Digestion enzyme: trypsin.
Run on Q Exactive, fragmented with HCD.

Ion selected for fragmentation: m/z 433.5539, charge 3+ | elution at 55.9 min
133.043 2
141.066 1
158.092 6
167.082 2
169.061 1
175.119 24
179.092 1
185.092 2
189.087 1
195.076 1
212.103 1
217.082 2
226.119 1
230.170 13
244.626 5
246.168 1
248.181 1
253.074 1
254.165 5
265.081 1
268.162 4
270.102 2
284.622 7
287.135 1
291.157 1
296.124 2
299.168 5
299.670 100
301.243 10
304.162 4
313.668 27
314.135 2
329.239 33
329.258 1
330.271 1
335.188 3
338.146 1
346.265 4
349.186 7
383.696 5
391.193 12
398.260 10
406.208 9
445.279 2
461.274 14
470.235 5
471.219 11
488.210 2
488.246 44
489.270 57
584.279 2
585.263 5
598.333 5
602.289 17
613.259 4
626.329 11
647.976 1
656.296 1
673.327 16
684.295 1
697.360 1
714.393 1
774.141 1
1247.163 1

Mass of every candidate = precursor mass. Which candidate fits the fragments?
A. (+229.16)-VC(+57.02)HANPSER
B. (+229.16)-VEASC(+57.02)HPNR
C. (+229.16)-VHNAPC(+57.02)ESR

Pick A, (+229.16)-VC(+57.02)HANPSER. The number of matched b and y ions is 14 for A, 2 for B and 3 for C.

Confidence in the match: 99%
Identified fragments: 489.27 = b2, 488.25 = y4, 329.24 = b1, 313.67 = b3²⁺, 175.12 = y1, 602.29 = y5, 673.33 = y6, 461.27 = a2, 230.17 = tag ion, 391.19 = y3, 471.22 = y4-NH3, 626.33 = b3, 301.24 = a1, 406.21 = b5²⁺, 349.19 = b4²⁺, 158.09 = y1-NH3, 585.26 = y5-NH3, 470.24 = y4-H2O, 598.33 = a3, 244.63 = y4²⁺, 304.16 = y2, 133.04 = imm(C(cam)), 296.12 = int(PSE-H2O), 217.08 = int(SE), 167.08 = int(PS-H2O), 185.09 = int(PS), 314.14 = int(PSE), 584.28 = y5-H2O, 212.10 = int(NP), 189.09 = int(SE-CO), 656.30 = y6-NH3, 697.36 = b4, 287.14 = y2-NH3